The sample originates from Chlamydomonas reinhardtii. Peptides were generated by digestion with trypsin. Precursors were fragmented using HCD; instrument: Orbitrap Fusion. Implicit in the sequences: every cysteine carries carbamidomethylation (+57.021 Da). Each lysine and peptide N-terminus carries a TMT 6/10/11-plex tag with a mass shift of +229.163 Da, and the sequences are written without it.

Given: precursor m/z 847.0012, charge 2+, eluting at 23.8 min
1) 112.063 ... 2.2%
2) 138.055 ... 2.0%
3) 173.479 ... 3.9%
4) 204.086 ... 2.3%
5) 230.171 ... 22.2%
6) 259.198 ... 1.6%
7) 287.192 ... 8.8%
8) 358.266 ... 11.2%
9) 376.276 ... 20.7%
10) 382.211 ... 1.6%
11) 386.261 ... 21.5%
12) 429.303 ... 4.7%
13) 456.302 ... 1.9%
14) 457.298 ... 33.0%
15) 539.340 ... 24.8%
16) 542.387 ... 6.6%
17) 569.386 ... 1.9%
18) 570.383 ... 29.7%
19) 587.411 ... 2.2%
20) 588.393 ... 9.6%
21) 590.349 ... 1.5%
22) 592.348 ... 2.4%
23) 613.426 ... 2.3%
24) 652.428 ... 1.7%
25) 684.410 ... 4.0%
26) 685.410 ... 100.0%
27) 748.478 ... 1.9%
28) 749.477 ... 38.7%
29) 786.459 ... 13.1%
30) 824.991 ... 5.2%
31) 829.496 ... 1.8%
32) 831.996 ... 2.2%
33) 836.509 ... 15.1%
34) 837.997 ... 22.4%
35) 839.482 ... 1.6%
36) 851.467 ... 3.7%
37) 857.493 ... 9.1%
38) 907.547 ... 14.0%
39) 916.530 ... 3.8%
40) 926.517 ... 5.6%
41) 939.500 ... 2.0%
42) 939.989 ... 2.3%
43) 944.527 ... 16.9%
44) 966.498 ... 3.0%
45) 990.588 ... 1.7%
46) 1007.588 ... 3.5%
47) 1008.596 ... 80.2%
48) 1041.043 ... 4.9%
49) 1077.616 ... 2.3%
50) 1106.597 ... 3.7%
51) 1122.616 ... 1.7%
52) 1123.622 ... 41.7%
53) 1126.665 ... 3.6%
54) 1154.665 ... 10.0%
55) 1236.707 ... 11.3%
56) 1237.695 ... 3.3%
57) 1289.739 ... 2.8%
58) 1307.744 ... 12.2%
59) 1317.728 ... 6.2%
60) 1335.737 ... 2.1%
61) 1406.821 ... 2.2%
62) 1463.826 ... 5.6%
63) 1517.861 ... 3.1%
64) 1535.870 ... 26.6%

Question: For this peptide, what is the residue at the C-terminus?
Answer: K, that is, lysine.

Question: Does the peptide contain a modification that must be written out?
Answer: Yes, it is modified: deamidation on N5.

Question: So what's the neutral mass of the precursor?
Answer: Result 1691.988 Da; calc: (m/z − 1.00728) × 2.

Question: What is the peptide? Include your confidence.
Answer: GVALN(+0.98)TASPIYK (prob. 0.99)

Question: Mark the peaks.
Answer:
376.28 → y1
539.34 → y2
652.43 → y3
749.48 → y4
836.51 → y5
907.55 → y6
1008.60 → y7
1123.62 → y8
1236.71 → y9
1307.74 → y10
1406.82 → y11
287.19 → b1
386.26 → b2
457.30 → b3
570.38 → b4
685.41 → b5
786.46 → b6
857.49 → b7
944.53 → b8
1154.67 → b10
1317.73 → b11
990.59 → y7-H2O
1106.60 → y8-NH3
1289.74 → y10-H2O
839.48 → b7-H2O
926.52 → b8-H2O
259.20 → a1
358.27 → a2
429.30 → a3
542.39 → a4
829.50 → a7
916.53 → a8
1126.67 → a10
838.00 → precursor-H2O^2
230.17 → cleaved tag

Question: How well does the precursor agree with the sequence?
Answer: The m/z should be 847.0005 in theory, so the error is +0.9 ppm.